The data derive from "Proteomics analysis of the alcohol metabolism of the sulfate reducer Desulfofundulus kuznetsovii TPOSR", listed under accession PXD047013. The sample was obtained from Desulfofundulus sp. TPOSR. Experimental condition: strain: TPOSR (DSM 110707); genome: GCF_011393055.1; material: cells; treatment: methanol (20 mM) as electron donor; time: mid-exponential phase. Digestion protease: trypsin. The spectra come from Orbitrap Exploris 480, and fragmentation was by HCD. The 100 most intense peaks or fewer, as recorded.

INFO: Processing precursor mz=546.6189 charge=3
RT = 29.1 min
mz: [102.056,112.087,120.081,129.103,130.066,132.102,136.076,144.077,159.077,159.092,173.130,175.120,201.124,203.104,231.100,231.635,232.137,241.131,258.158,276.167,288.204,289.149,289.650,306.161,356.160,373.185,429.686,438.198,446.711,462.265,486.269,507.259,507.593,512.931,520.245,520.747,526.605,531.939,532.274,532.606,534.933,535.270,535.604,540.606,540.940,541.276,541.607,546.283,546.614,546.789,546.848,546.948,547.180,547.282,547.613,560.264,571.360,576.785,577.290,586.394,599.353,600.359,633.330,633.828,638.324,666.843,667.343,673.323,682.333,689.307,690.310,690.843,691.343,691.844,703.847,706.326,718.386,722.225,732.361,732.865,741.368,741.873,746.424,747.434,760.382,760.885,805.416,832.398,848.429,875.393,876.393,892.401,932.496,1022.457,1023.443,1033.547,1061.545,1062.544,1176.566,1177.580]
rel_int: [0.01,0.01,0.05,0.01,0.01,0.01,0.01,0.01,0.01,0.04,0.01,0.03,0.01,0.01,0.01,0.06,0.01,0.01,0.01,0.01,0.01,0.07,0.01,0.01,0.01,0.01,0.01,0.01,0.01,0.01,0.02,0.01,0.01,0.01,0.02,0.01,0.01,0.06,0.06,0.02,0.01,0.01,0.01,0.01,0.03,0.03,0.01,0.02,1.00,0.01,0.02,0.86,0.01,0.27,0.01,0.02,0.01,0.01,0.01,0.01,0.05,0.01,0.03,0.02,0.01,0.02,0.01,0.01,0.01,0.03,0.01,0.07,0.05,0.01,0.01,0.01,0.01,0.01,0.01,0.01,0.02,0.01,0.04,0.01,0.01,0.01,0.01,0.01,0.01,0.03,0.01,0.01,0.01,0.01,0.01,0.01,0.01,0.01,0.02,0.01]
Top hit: TRDLLFWEDRMR
Estimated probability: 0.90
PTMs: none | Precursor mass error: +12.5 ppm
Ions assigned: 102.056 -> immonium E | 112.087 -> immonium R-NH3 | 120.081 -> immonium F | 159.092 -> immonium W | 175.120 -> y1 | 231.635 -> y3 2+ | 232.137 -> y3 2+ isotope | 241.131 -> b2-NH3 | 258.158 -> b2 | 289.149 -> y4 2+ | 289.650 -> y4 2+ isotope | 306.161 -> y2 | 356.160 -> b3-NH3 | 373.185 -> b3 | 438.198 -> y6-NH3 2+ | 446.711 -> y6 2+ | 462.265 -> y3 | 486.269 -> b4 | 512.931 -> y11 3+ | 520.245 -> y7 2+ | 520.747 -> y7 2+ isotope | 540.606 -> precursor-H2O 3+ | 540.940 -> precursor-NH3 3+ | 541.276 -> precursor-NH3 3+ isotope | 541.607 -> precursor-NH3 3+ 2nd isotope | 546.614 -> precursor 3+ | 546.948 -> precursor 3+ isotope | 547.282 -> precursor 3+ 2nd isotope | 547.613 -> precursor 3+ 3rd isotope | 560.264 -> y4-NH3 | 571.360 -> a5 | 576.785 -> y8 2+ | 577.290 -> y8 2+ isotope | 599.353 -> b5 | 600.359 -> b5 isotope | 633.330 -> y9 2+ | 633.828 -> y9 2+ isotope | 666.843 -> b10 2+ | 667.343 -> b10 2+ isotope | 682.333 -> y10-NH3 2+ | 689.307 -> y5-NH3 | 690.310 -> y5-NH3 isotope | 690.843 -> y10 2+ | 691.343 -> y10 2+ isotope | 691.844 -> y10 2+ 2nd isotope | 732.361 -> b11 2+ | 732.865 -> b11 2+ isotope | 746.424 -> b6 | 747.434 -> b6 isotope | 760.382 -> y11-NH3 2+ | 760.885 -> y11-NH3 2+ isotope | 875.393 -> y6-NH3 | 876.393 -> y6-NH3 isotope | 932.496 -> b7 | 1022.457 -> y7-NH3 | 1033.547 -> a8 | 1061.545 -> b8 | 1062.544 -> b8 isotope | 1176.566 -> b9